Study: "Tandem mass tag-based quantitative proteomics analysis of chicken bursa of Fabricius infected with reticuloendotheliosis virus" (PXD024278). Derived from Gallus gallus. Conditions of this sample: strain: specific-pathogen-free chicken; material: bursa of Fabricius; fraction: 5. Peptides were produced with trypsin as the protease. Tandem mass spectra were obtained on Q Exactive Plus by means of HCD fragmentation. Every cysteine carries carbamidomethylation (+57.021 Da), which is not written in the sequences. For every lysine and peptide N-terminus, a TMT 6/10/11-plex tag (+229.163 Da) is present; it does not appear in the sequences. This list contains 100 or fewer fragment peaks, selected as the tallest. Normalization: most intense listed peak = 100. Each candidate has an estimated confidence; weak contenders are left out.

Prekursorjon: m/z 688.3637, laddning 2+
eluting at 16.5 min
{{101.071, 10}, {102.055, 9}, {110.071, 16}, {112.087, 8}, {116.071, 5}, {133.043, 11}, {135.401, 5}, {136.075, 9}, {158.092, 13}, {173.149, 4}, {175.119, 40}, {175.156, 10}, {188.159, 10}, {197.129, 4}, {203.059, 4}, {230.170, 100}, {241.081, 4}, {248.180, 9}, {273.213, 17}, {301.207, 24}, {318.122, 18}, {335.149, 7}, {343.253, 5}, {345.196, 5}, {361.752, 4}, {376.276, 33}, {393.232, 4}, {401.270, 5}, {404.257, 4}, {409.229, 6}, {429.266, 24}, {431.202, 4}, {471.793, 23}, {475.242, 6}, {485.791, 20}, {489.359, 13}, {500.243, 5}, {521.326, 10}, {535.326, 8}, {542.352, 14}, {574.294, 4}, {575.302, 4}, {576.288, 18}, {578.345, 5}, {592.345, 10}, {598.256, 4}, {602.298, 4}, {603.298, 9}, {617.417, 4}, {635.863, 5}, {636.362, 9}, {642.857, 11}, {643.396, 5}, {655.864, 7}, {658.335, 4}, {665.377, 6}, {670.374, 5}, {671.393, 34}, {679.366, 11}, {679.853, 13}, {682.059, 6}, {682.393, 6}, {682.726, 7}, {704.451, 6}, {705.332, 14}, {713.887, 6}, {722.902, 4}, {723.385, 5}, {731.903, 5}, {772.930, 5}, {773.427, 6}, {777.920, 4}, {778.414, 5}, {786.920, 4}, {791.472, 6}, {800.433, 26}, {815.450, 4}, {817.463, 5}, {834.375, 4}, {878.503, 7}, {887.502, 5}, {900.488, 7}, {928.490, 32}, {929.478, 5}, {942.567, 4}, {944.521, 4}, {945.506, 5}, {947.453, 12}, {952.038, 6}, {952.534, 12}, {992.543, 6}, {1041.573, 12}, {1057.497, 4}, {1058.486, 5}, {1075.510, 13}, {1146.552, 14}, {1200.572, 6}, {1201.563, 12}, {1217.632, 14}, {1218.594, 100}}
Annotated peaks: y1 +R = 175.12; y2 +C = 335.15; y4 +QL = 576.29; y5 +E = 705.33; y6 +E = 834.38; y7 +L = 947.45; y8 +Q = 1075.51; b1 +A = 301.21; b2 +Q = 429.27; b3 +L = 542.35; b4 +E = 671.39; b5 +E = 800.43; b6 +Q = 928.49; b7 +L = 1041.57; y1-17 = 158.09; y2-17 = 318.12; y3-17 = 431.20; y8-18 = 1057.50; y8-17 = 1058.49; a1 = 273.21; a2 = 401.27; a4 = 643.40; precursor-17^2 = 679.85; immonium Q = 101.07; immonium E = 102.06; immonium R-17 = 112.09; immonium C(cam) = 133.04; whole tag = 230.17
Call: AQLEEQLCR
Estimated confidence: very strong
Mods: only the fixed ones
Monoisotopic mass: 1374.7128 Da
Precursor mass error: +0.0 ppm
Intensity explained: 45%
Backbone bonds with an ion: 8 of 8
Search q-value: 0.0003